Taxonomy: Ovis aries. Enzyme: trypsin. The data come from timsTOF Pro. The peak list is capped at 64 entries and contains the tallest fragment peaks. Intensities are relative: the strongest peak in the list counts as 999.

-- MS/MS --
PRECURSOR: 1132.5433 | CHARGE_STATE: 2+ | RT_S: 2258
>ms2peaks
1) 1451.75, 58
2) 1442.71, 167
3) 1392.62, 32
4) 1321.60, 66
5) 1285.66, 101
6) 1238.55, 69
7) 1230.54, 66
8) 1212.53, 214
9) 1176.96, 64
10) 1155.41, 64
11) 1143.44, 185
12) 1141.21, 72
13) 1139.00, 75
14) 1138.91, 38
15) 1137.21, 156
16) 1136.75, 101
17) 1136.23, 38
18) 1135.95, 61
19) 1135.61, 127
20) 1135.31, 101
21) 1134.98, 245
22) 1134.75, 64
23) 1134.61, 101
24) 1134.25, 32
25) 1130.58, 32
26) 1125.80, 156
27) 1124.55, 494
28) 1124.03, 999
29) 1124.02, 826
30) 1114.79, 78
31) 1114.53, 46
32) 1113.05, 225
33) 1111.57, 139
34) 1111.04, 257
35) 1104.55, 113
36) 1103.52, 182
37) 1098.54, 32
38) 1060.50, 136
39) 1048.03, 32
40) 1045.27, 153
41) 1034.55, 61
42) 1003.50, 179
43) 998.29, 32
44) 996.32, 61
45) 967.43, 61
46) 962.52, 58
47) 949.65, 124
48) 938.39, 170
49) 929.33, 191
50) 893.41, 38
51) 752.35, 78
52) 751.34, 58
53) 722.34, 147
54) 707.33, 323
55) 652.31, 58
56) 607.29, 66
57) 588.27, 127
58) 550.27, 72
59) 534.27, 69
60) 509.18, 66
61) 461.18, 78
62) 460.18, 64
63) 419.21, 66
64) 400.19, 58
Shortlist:
1. [Carbamyl]-QSNSKYAASSYLTLTGSEWK (40%)
Neutral mass: 2263.072 Da
Fragment ions:
1034.55: y9
1442.71: y13
1003.50: y18++
460.18: b4
588.27: b5
751.34: b6
893.41: b8
1230.54: b11
1212.53: b11-H2O
1124.03: p-NH3++